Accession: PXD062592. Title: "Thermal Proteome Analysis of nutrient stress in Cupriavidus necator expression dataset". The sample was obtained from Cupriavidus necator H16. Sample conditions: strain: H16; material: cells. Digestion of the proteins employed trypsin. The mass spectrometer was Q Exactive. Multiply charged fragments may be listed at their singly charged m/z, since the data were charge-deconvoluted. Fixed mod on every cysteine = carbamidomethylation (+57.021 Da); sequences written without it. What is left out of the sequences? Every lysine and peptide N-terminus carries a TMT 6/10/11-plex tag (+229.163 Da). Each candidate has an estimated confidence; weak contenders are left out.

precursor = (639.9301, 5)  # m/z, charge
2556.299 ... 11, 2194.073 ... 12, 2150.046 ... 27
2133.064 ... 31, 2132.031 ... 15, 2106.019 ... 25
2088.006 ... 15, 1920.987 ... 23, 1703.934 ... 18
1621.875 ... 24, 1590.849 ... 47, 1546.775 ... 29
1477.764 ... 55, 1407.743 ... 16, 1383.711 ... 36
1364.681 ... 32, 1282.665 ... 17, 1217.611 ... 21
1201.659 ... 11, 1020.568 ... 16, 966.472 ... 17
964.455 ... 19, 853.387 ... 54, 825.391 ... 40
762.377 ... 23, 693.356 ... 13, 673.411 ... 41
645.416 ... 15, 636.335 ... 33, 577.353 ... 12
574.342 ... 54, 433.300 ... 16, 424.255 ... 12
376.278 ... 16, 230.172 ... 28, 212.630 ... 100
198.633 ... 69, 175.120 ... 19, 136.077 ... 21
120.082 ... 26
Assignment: VTSGVLTDPQGLTLYTFDRDTAGSGK and a calcium ion in place of two protons (+37.947 Da), position not fixed by the fragments
P(correct): 40%
Fragment matches: 120.082 imm(F) | 136.077 imm(Y) | 230.172 tag ion | 376.278 y1 | 433.300 y2 | 574.342 b4 | 577.353 y4 | 636.335 parent-18(5+) | 645.416 a5 | 673.411 b5 | 1020.568 y8 | 1282.665 y10 | 1383.711 y11 | 1546.775 y12